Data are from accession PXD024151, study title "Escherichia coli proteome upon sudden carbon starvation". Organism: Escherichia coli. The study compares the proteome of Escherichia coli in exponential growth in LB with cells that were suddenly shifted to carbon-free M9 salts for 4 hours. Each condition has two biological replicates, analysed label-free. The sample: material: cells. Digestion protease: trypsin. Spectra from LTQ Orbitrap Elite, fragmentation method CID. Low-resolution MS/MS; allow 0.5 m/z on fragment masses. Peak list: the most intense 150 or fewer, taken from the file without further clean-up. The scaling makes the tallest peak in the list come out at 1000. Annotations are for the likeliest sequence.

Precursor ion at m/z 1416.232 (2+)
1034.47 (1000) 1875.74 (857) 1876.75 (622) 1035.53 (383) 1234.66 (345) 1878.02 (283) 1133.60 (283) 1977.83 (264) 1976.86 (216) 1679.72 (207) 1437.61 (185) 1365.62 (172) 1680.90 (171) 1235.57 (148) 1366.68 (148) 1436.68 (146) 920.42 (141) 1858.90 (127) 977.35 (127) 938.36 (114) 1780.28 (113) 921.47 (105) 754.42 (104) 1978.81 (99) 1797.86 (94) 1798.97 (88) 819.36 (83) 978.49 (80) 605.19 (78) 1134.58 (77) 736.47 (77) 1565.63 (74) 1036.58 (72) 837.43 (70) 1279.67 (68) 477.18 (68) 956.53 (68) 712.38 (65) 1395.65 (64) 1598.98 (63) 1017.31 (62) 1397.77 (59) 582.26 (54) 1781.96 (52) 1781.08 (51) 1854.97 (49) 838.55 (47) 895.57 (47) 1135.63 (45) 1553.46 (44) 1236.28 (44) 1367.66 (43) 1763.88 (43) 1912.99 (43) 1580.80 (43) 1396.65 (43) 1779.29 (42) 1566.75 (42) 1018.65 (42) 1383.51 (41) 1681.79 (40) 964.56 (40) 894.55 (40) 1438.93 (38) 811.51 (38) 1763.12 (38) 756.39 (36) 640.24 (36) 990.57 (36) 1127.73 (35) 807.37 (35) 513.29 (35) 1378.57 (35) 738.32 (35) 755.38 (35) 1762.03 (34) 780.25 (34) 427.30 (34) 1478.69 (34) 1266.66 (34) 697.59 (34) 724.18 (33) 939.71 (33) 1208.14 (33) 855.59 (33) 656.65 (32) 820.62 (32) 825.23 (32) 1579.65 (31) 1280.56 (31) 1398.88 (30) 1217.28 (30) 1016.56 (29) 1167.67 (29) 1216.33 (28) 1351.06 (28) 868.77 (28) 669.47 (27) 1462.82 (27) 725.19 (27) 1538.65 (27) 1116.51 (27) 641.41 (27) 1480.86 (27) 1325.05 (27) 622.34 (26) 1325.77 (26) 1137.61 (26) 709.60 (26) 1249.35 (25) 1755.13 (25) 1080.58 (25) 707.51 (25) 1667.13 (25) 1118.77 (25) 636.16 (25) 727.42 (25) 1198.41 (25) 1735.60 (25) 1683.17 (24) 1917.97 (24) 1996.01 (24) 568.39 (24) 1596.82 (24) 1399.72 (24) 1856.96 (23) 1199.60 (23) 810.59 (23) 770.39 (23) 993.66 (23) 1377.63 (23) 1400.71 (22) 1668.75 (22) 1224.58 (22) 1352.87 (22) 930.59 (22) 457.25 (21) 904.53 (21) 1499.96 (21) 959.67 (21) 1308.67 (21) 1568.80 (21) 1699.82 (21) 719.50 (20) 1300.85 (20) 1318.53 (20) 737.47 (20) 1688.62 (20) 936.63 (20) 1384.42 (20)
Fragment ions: [(1034.47, "y10"), (1875.74, "y18"), (1876.75, "y18 13C"), (1035.53, "y10 13C"), (1234.66, "y12"), (1133.60, "y11"), (1977.83, "y19 13C"), (1976.86, "y19"), (1679.72, "y16"), (1365.62, "y13"), (1680.90, "y16 13C"), (1235.57, "y12 13C"), (1366.68, "y13 13C"), (1436.68, "y14"), (920.42, "y8"), (1858.90, "y18-NH3"), (977.35, "y9"), (938.36, "b10-H2O or y18++"), (921.47, "y8 13C"), (754.42, "b8"), (1797.86, "b18"), (1798.97, "b18 13C"), (819.36, "y7"), (978.49, "y9 13C"), (605.19, "y5"), (1565.63, "y15"), (837.43, "b9-H2O"), (477.18, "y4"), (956.53, "b10"), (1395.65, "b14"), (1854.97, "b19"), (838.55, "b9-H2O 13C"), (1580.80, "b16-NH3"), (1396.65, "b14 13C"), (1566.75, "y15 13C"), (513.29, "b5"), (755.38, "b8 13C"), (1266.66, "b13"), (1579.65, "b16-H2O"), (1116.51, "y11-NH3"), (1996.01, "b21-NH3"), (1377.63, "b14-H2O")]
Putative IDs:
1. WLVGGGALTTPVNEAMTVGGTTLQSQSR, 0.99
Matched intensity: 63%; Bond coverage: 16 of 27; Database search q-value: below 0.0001; Protein match: Arabinose 5-phosphate isomerase GutQ (gutQ, Q8X4S5); Protein positions: 254-281; Species: Escherichia coli; Stretches of unproven order: W1-G5, G6-L8, P11-V12, T22-L23, S25-R28